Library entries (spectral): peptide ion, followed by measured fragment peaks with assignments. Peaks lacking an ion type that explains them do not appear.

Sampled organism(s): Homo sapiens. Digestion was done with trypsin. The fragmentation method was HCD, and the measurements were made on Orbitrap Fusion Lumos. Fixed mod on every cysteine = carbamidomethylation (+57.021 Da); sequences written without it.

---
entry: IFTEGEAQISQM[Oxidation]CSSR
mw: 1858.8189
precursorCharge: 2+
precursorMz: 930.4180
mz: [175.119,233.165,261.160,344.197,349.183,362.207,473.239,509.214,656.250,659.303,677.314,720.309,748.352,784.306,807.341,858.398,871.339,876.409,920.425,984.424,989.502,1048.484,1112.482,1119.519,1183.521,1248.571,1305.586,1312.562,1369.581,1498.623,1535.670,1599.672]
intensity: [0.17,0.26,0.20,0.09,0.09,0.10,0.08,0.11,0.16,0.09,0.09,0.07,0.09,0.17,0.36,0.07,1.00,0.14,0.19,0.53,0.08,0.28,0.42,0.23,0.52,0.12,0.22,0.10,0.47,0.13,0.12,0.21]
annotation: ["y1","a2","b2","b3-18","y3","b3","b4-18","y4","y5","b6-18","b6","y6-64","b7","y6","y7-64","b8-18","y7","b8","y8-64","y8","b9","y9-64","y9","y10-64","y10","y11-64","y12-64","y11","y12","y13","y14-64","y14"]
Estimated confidence: 99%